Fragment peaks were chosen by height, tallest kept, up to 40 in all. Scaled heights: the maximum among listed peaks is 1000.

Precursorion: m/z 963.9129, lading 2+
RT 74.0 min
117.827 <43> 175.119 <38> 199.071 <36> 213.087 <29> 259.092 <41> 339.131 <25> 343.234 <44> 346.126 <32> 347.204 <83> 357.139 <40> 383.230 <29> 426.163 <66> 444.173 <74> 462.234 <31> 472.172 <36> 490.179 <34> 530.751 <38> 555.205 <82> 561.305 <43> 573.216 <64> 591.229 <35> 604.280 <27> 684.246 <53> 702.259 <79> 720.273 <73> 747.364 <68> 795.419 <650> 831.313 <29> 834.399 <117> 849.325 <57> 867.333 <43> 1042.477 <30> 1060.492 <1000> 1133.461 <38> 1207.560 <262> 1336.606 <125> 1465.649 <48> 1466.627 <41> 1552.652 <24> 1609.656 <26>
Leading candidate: ETSGSEEFPESGEVDTAR
Certainty: 99%
Chemical formula: C78H119N21O36 | Calculated mass: 1925.8127 Da | Matched intensity: 66% | Backbone bonds with an ion: 10 of 17 | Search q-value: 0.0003 | Source protein: DNA-dependent protein kinase catalytic subunit (PRKDC, Q8QGX4)
Peak annotations:
1060.492: y10
1207.560: y11
1336.606: y12
834.399: y8
347.204: y3
702.259: b7-H2O
444.173: b5-H2O
720.273: b7
747.364: y7
573.216: b6-H2O
849.325: b8-H2O
1465.649: y13
561.305: y5
867.333: b8
259.092: int(EE)
357.139: b4-H2O
175.119: y1
530.751: y10++
591.229: b6
346.126: int(SEE)
462.234: y4
1042.477: y10-H2O
213.087: b2-H2O
604.280: y11++

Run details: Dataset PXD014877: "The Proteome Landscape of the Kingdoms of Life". Recorded for this sample: organism: Gallus gallus; fraction: high-pH fraction 7. The protein sample was treated with trypsin for digestion. Spectra were acquired by HCD fragmentation; the instrument was Q Exactive.